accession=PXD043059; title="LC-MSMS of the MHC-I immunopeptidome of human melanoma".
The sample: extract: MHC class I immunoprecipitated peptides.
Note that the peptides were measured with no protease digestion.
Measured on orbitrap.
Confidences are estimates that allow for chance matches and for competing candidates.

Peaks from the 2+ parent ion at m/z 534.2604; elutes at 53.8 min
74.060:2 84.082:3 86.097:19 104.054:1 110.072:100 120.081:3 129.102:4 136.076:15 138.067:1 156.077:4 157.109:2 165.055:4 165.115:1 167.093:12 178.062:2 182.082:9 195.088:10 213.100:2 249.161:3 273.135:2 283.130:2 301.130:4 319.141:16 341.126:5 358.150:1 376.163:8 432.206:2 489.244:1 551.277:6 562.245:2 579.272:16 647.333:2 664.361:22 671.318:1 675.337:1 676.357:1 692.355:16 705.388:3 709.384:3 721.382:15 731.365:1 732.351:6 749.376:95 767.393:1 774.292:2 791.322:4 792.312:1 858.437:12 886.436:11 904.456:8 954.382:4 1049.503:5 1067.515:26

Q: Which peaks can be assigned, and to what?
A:
* 182.082 = y1+ +Y
* 319.141 = y2+ +H
* 376.163 = y3+ +G
* 489.244 = y4+ +I
* 432.206 = b4+
* 579.272 = b5+ +F
* 692.355 = b6+ +I
* 749.376 = b7+ +G
* 886.436 = b8+ +H
* 301.130 = y2-H2O+
* 358.150 = b3-NH3+
* 562.245 = b5-NH3+
* 675.337 = b6-NH3+
* 731.365 = b7-H2O+
* 732.351 = b7-NH3+
* 551.277 = a5+
* 664.361 = a6+
* 721.382 = a7+
* 858.437 = a8+
* 1067.515 = precursor+
* 167.093 = internal-GH-CO
* 195.088 = internal-GH
* 86.097 = imm(L/I)
* 104.054 = imm(M)
* 110.072 = imm(H)
* 120.081 = imm(F)
* 136.076 = imm(Y)

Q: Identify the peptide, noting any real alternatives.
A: RSMGFIGHY
Probability: 0.99

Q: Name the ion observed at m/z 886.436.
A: The signal at m/z 886.436 is annotated b8+: the first 8 residues (RSMGFIGH), charge 1+.

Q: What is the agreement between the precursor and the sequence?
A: From the calculated m/z, 534.2582, an error of +4.1 ppm follows.